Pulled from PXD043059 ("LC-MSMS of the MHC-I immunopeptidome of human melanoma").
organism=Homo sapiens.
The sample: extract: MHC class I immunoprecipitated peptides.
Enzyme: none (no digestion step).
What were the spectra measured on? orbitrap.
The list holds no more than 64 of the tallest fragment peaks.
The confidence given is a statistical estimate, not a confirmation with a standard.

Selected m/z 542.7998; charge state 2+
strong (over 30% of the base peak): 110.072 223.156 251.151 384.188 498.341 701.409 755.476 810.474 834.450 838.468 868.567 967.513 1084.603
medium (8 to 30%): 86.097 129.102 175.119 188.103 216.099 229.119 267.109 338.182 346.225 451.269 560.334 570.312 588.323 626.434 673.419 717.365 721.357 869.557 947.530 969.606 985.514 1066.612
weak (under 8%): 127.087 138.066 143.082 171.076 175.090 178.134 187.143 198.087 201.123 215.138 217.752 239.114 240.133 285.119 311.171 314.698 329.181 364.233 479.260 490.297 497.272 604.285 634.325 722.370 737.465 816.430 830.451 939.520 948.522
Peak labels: 86.097 (Imm-L/I); 110.072 (Imm-H); 201.123 (internal LS); 223.156 (a2); 229.119 (y2-H2O); 239.114 (internal HE-CO); 240.133 (y4-H2O++); 251.151 (b2); 267.109 (internal HE); 338.182 (internal LSH); 346.225 (b3-H2O); 364.233 (b3); 384.188 (y3); 451.269 (b4); 479.260 (y4-H2O); 497.272 (y4); 560.334 (a5); 570.312 (b5-H2O); 588.323 (b5); 634.325 (y5); 701.409 (b6); 721.357 (y6); 810.474 (a7); 816.430 (y7-H2O); 834.450 (y7); 838.468 (b7); 939.520 (a8); 947.530 (y8); 967.513 (b8)
Candidates, best first:
1. HILSHLHEV (0.99)
Elemental formula: C49H77N15O13 | Calculated mass: 1083.5825 Da | Error: +2.3 ppm | Explained intensity: 59% | Cleavages seen: 8 of 8 | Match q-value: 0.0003 | Protein's organism: Homo sapiens | Order not fixed by the main ion series: none
Likely interfering peptide: NTIEKPILR (2+), giving 175.119 (y1); 216.099 (b2); 329.181 (b3); 498.341 (y4); 626.434 (y5); 755.476 (y6); 868.567 (y7); 969.606 (y8)